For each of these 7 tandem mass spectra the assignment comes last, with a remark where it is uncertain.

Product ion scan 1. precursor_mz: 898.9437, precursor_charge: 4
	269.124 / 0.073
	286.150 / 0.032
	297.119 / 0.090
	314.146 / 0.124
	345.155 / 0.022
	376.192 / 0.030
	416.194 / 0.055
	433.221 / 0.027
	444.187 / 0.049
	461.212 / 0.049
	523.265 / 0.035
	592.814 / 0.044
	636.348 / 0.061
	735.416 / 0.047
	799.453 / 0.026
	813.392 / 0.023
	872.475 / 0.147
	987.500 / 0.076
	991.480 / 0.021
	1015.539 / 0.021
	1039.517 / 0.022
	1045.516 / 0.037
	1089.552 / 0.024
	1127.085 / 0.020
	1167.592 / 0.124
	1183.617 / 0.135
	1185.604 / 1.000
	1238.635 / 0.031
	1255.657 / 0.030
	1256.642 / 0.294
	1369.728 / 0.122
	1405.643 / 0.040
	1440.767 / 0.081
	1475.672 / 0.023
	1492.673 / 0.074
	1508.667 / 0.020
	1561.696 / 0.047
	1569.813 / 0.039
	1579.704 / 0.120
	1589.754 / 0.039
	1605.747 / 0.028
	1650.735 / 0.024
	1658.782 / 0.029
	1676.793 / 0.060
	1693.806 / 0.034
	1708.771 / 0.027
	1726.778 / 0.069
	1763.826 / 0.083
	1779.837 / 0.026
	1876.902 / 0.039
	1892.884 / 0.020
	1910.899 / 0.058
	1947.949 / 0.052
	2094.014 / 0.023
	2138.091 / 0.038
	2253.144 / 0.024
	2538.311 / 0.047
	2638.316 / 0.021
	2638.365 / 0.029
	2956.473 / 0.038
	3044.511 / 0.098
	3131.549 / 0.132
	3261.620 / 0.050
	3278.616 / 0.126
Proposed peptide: GNAAFSSGDFTTAINHFTEAIALAPTN(+0.98)HVLFSNR
How sure: 0.90
Chemical formula: C160H238N44O51 | Explained intensity: 59%
Assignments: a4 (286.150) | b4-NH3 (297.119) | b4 (314.146) | y3 (376.192) | a5 (433.221) | b5-NH3 (444.187) | b5 (461.212) | y4 (523.265) | y5 (636.348) | y6 (735.416) | y7 (872.475) | y8 (987.500) | y20++ (1127.085) | y10-H2O (1167.592) | y21++ (1183.617) | y10 (1185.604) | y11-H2O (1238.635) | y11 (1256.642) | y12 (1369.728) | y13 (1440.767) | y20 (2253.144) | y23 (2538.311) | y30-H2O (3261.620)

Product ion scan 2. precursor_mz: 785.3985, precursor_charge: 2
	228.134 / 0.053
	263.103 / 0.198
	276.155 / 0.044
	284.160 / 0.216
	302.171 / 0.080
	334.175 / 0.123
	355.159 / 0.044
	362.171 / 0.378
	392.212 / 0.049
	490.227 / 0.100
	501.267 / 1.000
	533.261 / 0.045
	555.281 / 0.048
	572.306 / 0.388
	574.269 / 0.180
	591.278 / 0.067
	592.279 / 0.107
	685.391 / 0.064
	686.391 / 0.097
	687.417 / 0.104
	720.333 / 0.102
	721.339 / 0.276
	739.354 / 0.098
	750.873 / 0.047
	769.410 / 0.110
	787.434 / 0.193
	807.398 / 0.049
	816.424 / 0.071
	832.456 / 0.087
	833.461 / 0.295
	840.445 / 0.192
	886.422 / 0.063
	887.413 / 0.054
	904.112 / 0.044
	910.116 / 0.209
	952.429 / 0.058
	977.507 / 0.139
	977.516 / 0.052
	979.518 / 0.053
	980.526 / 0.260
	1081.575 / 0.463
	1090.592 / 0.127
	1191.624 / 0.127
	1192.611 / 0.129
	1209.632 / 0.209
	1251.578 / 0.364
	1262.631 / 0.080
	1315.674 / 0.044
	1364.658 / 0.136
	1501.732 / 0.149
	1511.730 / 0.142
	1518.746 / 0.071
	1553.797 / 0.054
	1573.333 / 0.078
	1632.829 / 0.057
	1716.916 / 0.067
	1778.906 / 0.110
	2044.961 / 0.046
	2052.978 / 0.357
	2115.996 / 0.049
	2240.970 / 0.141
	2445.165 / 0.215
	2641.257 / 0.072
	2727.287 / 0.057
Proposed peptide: (+27.99)-SFVQTFFLAPQEK
How sure: 0.75
Other candidates: S(+27.99)FVQTFFLAPQEK - 0.10
The peaks do not settle the modification site.
Assignments (best match): b2 (263.103) | y2 (276.155) | a3 (334.175) | int(PQE) (355.159) | b3 (362.171) | b4 (490.227) | y4 (501.267) | y5-NH3 (555.281) | y5 (572.306) | b5 (591.278) | y6 (685.391) | b6-H2O (720.333) | y7 (832.456) | y8 (979.518)

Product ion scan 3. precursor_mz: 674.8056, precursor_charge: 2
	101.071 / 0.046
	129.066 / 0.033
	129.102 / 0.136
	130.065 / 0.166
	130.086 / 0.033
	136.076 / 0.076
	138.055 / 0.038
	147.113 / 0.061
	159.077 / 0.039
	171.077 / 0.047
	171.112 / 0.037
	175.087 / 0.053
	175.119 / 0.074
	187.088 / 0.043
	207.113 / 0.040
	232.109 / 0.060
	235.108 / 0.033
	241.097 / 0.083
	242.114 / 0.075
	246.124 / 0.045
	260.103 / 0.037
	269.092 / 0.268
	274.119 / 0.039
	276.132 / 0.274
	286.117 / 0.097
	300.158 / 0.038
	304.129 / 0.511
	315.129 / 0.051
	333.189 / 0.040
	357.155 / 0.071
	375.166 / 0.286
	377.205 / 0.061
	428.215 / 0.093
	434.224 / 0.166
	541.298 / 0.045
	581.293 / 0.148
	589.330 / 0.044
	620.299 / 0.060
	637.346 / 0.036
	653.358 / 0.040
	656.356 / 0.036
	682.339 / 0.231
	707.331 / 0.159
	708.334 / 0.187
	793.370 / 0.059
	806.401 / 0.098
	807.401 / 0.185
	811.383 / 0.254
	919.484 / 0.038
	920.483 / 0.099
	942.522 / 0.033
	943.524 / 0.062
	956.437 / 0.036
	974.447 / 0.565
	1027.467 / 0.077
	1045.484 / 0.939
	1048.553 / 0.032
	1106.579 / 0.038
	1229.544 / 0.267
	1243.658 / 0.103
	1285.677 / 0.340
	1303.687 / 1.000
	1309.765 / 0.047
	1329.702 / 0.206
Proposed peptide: TW(+15.99)AYETFGTEK
How sure: 0.75
Other candidates: something unlisted - 0.25
Assignments: y1-H2O (129.102) | y1-NH3 (130.086) | Imm-Y (136.076) | y1 (147.113) | int(GT) (159.077) | int(AY-CO) (207.113) | int(AY) (235.108) | int(W(+15.99)A-CO) (246.124) | int(W(+15.99)A) (274.119) | a2 (276.132) | b2-H2O (286.117) | b2 (304.129) | b3-H2O (357.155) | b3 (375.166) | y3 (377.205) | y4 (434.224) | y5 (581.293) | y6 (682.339) | y7-H2O (793.370) | y7 (811.383) | y8-H2O (956.437) | y8 (974.447) | y9-H2O (1027.467) | y9 (1045.484) | y10-H2O (1229.544)

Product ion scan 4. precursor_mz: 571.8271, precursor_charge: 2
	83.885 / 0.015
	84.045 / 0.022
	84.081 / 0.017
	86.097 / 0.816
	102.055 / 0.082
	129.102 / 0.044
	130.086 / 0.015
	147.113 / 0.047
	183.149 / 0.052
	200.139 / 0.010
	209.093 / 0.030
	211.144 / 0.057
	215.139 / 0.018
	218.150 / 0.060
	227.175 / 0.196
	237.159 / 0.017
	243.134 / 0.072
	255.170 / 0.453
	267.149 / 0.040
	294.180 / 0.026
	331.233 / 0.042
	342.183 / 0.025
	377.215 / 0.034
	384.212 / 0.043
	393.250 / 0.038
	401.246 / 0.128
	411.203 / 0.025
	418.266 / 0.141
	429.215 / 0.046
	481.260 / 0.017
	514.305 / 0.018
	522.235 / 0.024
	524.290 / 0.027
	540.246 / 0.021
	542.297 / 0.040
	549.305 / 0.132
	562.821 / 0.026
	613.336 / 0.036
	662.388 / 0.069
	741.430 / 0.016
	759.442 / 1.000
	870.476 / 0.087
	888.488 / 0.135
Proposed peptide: (+27.99)-LIEPLMSLAK
How sure: 0.80
Other candidates: something unlisted - 0.20
Assignments: Imm-E-H2O (84.045) | Imm-K-NH3 (84.081) | Imm-L/I (86.097) | Imm-E (102.055) | y1-H2O (129.102) | y1-NH3 (130.086) | y1 (147.113) | int(PL-CO) (183.149) | y2-H2O (200.139) | int(PL) (211.144) | int(IE-CO) (215.139) | y2 (218.150) | a2 (227.175) | b2-H2O (237.159) | int(IE) (243.134) | b2 (255.170) | y3 (331.233) | int(PLM) (342.183) | b3 (384.212) | y4 (418.266) | int(PLMS) (429.215) | b4 (481.260) | int(PLMSL) (542.297) | y5 (549.305) | prec-H2O++ (562.821) | int(PLMSLA) (613.336) | y6 (662.388) | y7-H2O (741.430) | y7 (759.442) | y8-H2O (870.476) | y8 (888.488)

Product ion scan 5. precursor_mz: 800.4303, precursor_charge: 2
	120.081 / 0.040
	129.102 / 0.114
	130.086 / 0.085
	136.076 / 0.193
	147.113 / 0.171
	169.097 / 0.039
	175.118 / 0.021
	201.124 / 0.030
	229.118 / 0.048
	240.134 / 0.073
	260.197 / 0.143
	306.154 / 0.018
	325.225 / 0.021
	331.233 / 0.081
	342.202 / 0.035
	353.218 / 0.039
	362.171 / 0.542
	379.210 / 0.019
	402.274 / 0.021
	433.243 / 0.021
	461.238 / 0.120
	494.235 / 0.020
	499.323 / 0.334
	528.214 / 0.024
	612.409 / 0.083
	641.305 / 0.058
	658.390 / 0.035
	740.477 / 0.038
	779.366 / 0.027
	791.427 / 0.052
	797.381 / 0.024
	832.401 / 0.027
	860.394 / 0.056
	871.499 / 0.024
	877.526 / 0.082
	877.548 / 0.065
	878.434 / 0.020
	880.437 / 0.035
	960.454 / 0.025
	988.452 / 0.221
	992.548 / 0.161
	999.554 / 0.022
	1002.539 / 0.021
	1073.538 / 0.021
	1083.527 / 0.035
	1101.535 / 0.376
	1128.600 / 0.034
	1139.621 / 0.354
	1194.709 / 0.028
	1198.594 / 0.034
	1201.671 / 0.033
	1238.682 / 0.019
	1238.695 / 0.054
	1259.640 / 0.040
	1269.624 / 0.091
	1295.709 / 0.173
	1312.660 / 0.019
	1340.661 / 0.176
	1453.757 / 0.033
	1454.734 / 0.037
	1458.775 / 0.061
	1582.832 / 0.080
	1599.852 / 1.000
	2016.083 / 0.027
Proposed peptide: (+27.99)-IYGVFDHQLPAALK
How sure: 0.90
Chemical formula: C76H114N18O20 | Explained intensity: 86% | Protein: Phragmoplastin DRP1C (DRP1C, Q8LF21)
Assignments: Imm-F (120.081) | y1-H2O (129.102) | y1-NH3 (130.086) | Imm-Y (136.076) | y1 (147.113) | int(PA) (169.097) | int(PAA) (240.134) | y2 (260.197) | y3 (331.233) | int(LPAA) (353.218) | b3 (362.171) | int(HQL) (379.210) | y4 (402.274) | a4 (433.243) | b4 (461.238) | int(DHQL) (494.235) | y5 (499.323) | y6 (612.409) | prec-H2O++ (791.427) | a7 (832.401) | b7 (860.394) | y8 (877.526) | a8 (960.454) | b8 (988.452) | y9 (992.548) | a9 (1073.538) | b9-H2O (1083.527) | b9 (1101.535) | y10 (1139.621) | b10 (1198.594) | y11 (1238.695) | b11 (1269.624) | y12 (1295.709) | a12 (1312.660) | b12 (1340.661) | b13 (1453.757) | y13 (1458.775) | prec (1599.852)

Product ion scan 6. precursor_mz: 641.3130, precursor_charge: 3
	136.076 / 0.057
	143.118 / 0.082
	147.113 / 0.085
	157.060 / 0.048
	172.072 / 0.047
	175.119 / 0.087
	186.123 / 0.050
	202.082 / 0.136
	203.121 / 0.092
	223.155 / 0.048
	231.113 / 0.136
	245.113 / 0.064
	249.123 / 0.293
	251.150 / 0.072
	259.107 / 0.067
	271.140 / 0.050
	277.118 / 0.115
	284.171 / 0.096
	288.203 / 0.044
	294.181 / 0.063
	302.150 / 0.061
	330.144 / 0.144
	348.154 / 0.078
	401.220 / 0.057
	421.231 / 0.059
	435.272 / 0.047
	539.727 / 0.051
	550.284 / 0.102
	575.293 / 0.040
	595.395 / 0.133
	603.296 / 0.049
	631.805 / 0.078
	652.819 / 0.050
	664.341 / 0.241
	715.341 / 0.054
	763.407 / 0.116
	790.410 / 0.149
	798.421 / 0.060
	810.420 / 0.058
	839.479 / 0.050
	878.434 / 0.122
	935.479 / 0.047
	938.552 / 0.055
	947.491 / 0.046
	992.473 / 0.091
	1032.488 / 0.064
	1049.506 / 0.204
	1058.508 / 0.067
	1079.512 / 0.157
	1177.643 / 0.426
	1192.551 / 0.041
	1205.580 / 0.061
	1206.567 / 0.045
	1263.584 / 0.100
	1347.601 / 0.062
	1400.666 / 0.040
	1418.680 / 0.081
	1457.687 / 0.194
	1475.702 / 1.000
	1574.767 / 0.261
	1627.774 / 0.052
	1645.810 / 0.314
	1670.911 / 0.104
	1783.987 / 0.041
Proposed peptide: EFAVGNVET(+27.99)HFIEHHK
How sure: 0.90
Chemical formula: C87H124N24O26 | Explained intensity: 47%
Assignments: y1 (147.113) | int(GN) (172.072) | a2 (249.123) | b2-H2O (259.107) | int(VGN) (271.140) | b2 (277.118) | y2 (284.171) | b3-H2O (330.144) | b3 (348.154) | y3 (421.231) | y9++ (603.296) | y10++ (652.819) | y6 (810.420) | y7 (947.491) | y8-H2O (1058.508) | y9 (1205.580) | y11-H2O (1400.666) | y11 (1418.680) | y12-H2O (1457.687) | y12 (1475.702) | y13 (1574.767) | y14-H2O (1627.774) | y14 (1645.810)

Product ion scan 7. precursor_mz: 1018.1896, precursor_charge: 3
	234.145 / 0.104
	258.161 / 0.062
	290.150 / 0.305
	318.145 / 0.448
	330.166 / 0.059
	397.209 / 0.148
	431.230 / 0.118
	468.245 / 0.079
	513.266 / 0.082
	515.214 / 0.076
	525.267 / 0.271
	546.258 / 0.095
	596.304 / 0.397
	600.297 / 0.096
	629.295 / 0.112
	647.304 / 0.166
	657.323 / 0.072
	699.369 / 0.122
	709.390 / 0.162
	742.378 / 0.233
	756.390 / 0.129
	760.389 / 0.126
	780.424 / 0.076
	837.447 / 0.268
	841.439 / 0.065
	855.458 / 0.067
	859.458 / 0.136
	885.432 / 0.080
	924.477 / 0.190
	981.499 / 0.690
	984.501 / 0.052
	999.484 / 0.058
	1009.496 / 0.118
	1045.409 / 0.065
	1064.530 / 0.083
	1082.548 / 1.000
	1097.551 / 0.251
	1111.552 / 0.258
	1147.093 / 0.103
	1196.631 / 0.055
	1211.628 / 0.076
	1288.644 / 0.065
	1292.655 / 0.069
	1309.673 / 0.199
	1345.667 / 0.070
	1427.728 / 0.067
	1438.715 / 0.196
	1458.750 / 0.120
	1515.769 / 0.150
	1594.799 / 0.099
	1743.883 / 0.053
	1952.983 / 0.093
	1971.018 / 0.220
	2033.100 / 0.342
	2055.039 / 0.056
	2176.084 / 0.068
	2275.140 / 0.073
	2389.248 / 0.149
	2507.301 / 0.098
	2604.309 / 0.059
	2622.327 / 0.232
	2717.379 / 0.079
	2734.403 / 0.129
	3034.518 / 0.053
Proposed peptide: W(+31.99)VIDTIVGKEDGIGVENLTGSGAIAGAYSK
How sure: 0.85
Other candidates: something unlisted - 0.15
Chemical formula: C134H214N34O47 | Explained intensity: 78%
Assignments: y2 (234.145) | a2 (290.150) | b2 (318.145) | int(IDT) (330.166) | y3 (397.209) | b3 (431.230) | y4 (468.245) | y5 (525.267) | b4 (546.258) | y6 (596.304) | b5-H2O (629.295) | b5 (647.304) | y7 (709.390) | b6-H2O (742.378) | b6 (760.389) | y8 (780.424) | y9 (837.447) | b7-H2O (841.439) | b7 (859.458) | y10 (924.477) | y11 (981.499) | y12-H2O (1064.530) | y12 (1082.548) | y23++ (1097.551) | y24++ (1147.093) | b11 (1288.644) | y14-NH3 (1292.655) | y14 (1309.673) | b12 (1345.667) | y15 (1438.715) | b13 (1458.750) | b14 (1515.769) | y17 (1594.799) | b16 (1743.883) | b18-H2O (1952.983) | b18 (1971.018) | b19-NH3 (2055.039) | y23-H2O (2176.084) | y24-H2O (2275.140) | y26 (2507.301) | y27-H2O (2604.309) | y27 (2622.327) | y28-H2O (2717.379)

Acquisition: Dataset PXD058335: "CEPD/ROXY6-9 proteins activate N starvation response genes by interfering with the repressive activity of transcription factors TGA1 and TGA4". The sample originates from Arabidopsis thaliana. Digestion protease: trypsin. For these measurements the instrument was Q Exactive HF. Charge deconvolution was applied to those fragments whose charge was readable.